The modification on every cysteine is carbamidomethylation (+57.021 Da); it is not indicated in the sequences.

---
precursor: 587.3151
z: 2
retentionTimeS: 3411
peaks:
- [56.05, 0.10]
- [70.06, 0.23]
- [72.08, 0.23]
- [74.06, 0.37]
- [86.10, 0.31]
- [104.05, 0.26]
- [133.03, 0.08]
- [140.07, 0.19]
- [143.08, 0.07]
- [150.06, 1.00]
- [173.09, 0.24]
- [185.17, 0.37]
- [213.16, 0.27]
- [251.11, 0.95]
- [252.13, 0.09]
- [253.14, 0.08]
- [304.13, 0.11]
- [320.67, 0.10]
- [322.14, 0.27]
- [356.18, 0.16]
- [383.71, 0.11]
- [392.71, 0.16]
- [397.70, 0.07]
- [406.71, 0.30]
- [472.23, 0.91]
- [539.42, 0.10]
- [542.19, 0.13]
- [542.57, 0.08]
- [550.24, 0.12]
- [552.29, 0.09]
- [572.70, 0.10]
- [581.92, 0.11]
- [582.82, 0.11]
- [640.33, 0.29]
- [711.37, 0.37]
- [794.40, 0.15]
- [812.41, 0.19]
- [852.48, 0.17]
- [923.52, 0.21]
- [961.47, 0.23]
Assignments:
y1: 150.06
y2: 251.11
y3: 322.14
y10: 961.47
b2: 213.16
b9: 852.48
b10: 923.52
y3-H2O: 304.13
a2: 185.17
internal AT: 173.09
immonium P: 70.06
immonium V: 72.08
immonium T: 74.06
immonium L/I: 86.10
immonium M: 104.05
Peptide: LVPPGSTTVATM - 75% / another sequence or form - 25%
Measured neutral mass: 1172.616 Da

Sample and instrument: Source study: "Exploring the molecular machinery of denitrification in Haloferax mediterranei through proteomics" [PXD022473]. The sample is from Haloferax mediterranei ATCC 33500. Sample conditions: strain: R-4 (ATCC 33500); material: membrane fraction (detergent micelles); genotype: wild type; treatment: anaerobic with 50 mM nitrate (denitrifying); time: 6 days anaerobic incubation; medium: 20% salt water with 0.5% yeast extract; extract: Triton X-100 solubilised membrane proteins; method: reversed-phase peptide LC, positive ESI QTOF, Auto MS/MS. The proteins had been digested by trypsin. Fragmentation used: CID.